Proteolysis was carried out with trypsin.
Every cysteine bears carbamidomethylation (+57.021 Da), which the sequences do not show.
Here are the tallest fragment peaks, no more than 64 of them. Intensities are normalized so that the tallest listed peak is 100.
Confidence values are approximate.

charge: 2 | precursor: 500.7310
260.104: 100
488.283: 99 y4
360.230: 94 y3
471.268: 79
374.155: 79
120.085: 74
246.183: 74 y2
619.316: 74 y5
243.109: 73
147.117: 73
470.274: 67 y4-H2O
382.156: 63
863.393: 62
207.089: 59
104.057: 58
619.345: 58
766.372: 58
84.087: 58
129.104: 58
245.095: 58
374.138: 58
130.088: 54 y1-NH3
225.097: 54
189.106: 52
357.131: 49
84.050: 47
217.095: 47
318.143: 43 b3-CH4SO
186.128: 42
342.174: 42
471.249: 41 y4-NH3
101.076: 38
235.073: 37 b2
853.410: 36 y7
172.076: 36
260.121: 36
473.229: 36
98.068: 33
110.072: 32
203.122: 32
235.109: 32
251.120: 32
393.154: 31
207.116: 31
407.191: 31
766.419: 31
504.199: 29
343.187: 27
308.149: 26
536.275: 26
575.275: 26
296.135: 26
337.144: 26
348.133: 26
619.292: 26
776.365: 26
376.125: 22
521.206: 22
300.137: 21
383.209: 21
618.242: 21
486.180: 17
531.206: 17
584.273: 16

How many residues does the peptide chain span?
Residue count: 8.

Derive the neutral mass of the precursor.
Multiplying (m/z − 1.00728) by 2 gives a neutral mass of 999.447 Da.

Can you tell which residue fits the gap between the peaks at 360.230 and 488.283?
The interval measures 128.053 and matches glutamine (Q), residue mass 128.059.

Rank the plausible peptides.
{"M(ox)SFMQNVK": "high, 99%"}

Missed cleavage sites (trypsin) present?
Zero missed sites.

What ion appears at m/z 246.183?
Ion y2 is the peak at m/z 246.183: the last 2 residues (VK), charge 1+.